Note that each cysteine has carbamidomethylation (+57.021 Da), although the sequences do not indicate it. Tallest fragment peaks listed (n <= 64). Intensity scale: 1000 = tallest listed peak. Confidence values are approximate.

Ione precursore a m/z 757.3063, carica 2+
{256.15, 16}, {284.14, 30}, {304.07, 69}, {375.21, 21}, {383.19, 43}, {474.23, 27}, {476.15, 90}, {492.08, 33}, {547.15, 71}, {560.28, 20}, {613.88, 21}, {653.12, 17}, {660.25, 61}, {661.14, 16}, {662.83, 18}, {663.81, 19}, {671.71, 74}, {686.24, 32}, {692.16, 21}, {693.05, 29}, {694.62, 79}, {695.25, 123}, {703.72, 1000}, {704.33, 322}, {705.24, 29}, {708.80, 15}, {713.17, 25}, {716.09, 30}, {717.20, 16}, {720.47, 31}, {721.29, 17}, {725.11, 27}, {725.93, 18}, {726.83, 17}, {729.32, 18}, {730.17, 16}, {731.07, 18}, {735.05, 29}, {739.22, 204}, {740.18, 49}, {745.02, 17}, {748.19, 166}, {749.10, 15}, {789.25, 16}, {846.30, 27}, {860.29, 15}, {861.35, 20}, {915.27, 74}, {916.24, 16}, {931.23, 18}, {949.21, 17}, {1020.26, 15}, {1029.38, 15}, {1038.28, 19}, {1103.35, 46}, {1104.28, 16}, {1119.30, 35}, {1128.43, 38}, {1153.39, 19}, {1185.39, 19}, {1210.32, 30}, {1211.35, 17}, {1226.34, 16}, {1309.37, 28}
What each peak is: nothing assigned
Candidate: none found
Precursor neutral mass: 1512.598 Da

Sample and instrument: Organism(s): Escherichia coli. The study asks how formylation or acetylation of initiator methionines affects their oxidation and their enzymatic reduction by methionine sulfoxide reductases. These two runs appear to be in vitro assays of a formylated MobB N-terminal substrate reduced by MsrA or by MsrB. Experimental condition: method: C18 nanoLC, Orbitrap Fusion Lumos, positive mode, DDA CID. Proteins were subjected to digestion with trypsin. The experiment used CID for fragmentation. The fragment scans are low resolution (about ±0.5 m/z).